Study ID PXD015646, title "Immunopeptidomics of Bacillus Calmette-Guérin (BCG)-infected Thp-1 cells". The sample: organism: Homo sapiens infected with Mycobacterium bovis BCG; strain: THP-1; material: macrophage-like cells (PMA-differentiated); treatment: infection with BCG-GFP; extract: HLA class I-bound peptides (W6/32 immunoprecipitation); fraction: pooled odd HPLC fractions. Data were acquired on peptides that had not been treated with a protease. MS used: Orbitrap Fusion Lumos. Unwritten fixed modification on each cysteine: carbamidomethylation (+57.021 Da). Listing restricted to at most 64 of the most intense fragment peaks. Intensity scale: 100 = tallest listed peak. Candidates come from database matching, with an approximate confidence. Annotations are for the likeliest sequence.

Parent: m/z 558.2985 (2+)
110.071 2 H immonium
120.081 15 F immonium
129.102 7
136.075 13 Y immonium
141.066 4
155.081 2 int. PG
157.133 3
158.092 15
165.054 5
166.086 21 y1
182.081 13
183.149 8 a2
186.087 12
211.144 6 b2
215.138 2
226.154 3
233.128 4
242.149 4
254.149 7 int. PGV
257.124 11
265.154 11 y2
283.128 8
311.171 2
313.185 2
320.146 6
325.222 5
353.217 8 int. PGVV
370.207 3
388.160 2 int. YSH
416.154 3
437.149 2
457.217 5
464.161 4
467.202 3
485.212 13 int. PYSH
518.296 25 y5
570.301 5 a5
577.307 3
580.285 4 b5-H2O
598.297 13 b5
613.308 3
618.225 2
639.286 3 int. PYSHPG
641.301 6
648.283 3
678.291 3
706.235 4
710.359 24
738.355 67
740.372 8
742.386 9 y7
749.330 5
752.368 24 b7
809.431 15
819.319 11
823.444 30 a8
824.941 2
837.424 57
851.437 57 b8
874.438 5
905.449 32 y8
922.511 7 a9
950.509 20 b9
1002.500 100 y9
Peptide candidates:
#1 LPYSHPGVVF - 99%
Mods: none | Elemental formula: C55H78N12O13 | Precursor mass error: +1.2 ppm | Share of listed intensity explained: 56% | Bond coverage: 7 of 9